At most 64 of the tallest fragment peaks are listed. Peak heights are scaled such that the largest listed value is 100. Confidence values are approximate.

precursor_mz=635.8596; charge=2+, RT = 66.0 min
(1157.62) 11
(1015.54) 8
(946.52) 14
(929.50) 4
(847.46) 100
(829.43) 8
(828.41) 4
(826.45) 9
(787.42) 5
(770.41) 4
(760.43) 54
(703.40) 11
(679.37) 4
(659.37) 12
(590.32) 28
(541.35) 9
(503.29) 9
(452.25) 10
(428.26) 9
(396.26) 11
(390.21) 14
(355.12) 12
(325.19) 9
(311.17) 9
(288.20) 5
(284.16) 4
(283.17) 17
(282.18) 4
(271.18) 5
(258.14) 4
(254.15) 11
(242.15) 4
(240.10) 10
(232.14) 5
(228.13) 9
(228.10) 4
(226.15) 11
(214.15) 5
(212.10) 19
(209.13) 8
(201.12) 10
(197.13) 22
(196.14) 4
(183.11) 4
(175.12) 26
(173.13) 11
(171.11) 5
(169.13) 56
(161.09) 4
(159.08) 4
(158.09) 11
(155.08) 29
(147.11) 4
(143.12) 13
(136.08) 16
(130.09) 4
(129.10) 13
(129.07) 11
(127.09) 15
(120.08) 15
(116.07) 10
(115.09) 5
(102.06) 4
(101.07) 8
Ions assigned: y_1+ +R = 175.12, y_2+ +G = 232.14, y_4+ +GT = 390.21, y_5+ +I = 503.29, y_6+ +S = 590.32, y_7+ +L = 703.40, y_8+ +G = 760.43, y_9+ +S = 847.46, y_10+ +V = 946.52, y_13+ +GGP = 1157.62, b_2+ +LG = 171.11, b_3+ +G = 228.13, b_4+ +P = 325.19, y_1-NH3+ = 158.09, y_10-NH3+ = 929.50, a_2+ = 143.12, internal-GP-CO = 127.09, internal-GP = 155.08, internal-GT = 159.08, internal-PV-CO = 169.13, internal-LS-CO = 173.13, internal-LS-H2O = 183.11, internal-PV = 197.13, internal-LS = 201.12, internal-GGP = 212.10, internal-GPV = 254.15, internal-SGL = 258.14, internal-PVS = 284.16, internal-GGPV = 311.17
Putative peptide: LGGPVSGLSIGTGR, 99%
Modified residues: none
Matched intensity: 65%
Bonds covered: 12 of 13
Taxon: Homo sapiens
Order taken from the database: G11-T12

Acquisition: Sample organism: Homo sapiens. Cryosections lysed in urea/ammonium bicarbonate, reduced, alkylated, trypsin digested; SCX microspin fractionation with KCl step elution (0–500 mM), C18 desalting; nano-LC C18 50 cm 3 h gradient, Q Exactive top10 DDA HCD. Sample details: material: lymph node metastasis tissue; clinical group: metastatic melanoma; extract: tryptic peptides, SCX fractionated; method: nano-LC C18, Q Exactive top10 DDA; fraction: SCX fraction 40 mM KCl. Ion dissociation was performed by HCD.